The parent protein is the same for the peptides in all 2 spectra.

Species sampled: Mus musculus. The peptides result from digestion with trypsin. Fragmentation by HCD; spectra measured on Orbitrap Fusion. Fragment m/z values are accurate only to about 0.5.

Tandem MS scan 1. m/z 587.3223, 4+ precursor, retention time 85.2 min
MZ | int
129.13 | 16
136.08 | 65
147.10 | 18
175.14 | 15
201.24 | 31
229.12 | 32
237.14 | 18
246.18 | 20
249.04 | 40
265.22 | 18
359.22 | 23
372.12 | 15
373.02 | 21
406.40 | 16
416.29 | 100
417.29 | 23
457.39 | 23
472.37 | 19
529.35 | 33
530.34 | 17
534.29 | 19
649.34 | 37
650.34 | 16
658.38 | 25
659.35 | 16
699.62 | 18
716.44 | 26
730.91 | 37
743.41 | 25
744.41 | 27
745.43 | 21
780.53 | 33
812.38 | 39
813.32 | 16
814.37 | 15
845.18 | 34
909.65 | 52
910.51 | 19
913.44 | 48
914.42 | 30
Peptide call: DKEVLSYLNRLEVEELGLAR
How sure: 0.99
Fragment ions: [(175.14, "y1"), (246.18, "y2"), (359.22, "y3"), (416.29, "y4"), (529.35, "y5"), (265.22, "y5 2+"), (658.38, "y6"), (472.37, "b4"), (730.91, "b12 2+"), (780.53, "b13 2+"), (845.18, "b14 2+"), (909.65, "b15 2+"), (229.12, "y2-NH3"), (136.08, "imm Y"), (417.29, "y4 M+1")]

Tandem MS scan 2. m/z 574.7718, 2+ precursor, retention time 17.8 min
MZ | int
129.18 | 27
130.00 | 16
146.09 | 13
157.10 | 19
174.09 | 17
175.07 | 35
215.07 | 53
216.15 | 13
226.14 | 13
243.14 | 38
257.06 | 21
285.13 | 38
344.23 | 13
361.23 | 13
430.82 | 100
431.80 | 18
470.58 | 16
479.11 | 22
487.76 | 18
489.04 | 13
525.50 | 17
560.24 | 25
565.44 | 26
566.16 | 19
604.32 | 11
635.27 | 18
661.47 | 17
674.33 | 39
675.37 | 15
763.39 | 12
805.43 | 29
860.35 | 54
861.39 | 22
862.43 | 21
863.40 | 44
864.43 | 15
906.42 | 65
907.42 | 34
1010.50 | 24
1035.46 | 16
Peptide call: LETMNAQADR
How sure: 0.99
Fragment ions: [(175.07, "y1"), (361.23, "y3"), (560.24, "y5"), (674.33, "y6"), (805.43, "y7"), (906.42, "y8"), (1035.46, "y9"), (243.14, "b2"), (344.23, "b3"), (157.10, "y1-H2O"), (226.14, "b2-NH3"), (215.07, "a2"), (675.37, "y6 M+1"), (907.42, "y8 M+1")]

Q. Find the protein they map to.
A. Testis-specific Y-encoded-like protein 5 (Tspyl5, Q69ZB3).

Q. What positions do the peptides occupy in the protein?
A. LETMNAQADR (206-215), DKEVLSYLNRLEVEELGLAR (264-283).

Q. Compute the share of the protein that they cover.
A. Out of 406 residues, 30; that is 7%.